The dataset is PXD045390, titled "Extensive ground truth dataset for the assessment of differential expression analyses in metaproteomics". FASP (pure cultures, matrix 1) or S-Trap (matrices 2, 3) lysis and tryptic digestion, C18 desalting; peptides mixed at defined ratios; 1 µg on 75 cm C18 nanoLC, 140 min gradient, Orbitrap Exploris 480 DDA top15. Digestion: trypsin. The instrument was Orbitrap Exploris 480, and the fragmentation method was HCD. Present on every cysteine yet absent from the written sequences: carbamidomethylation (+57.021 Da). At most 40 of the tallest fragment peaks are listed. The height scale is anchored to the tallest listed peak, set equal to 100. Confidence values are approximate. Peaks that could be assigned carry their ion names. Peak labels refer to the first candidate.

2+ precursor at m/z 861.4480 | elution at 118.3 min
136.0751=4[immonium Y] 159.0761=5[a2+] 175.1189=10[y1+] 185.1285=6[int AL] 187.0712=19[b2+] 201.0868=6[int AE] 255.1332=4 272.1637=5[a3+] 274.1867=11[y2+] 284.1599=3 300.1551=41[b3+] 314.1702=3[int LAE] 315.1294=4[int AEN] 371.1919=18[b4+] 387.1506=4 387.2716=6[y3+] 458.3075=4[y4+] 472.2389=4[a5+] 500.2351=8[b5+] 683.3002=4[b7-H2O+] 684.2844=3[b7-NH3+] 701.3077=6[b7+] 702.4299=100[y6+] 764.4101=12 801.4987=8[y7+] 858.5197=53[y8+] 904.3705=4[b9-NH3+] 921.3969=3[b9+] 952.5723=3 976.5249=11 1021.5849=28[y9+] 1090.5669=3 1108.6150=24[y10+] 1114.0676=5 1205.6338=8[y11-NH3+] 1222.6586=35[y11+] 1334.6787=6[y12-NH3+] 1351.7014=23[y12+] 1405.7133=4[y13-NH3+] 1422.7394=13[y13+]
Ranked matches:
1. DALAENSYGVPFAIVR (secure, 99%)
Modified residues: none | Elemental formula: C78H120N20O24 | Calculated monoisotopic mass: 1720.8784 Da | Intensity explained: 92%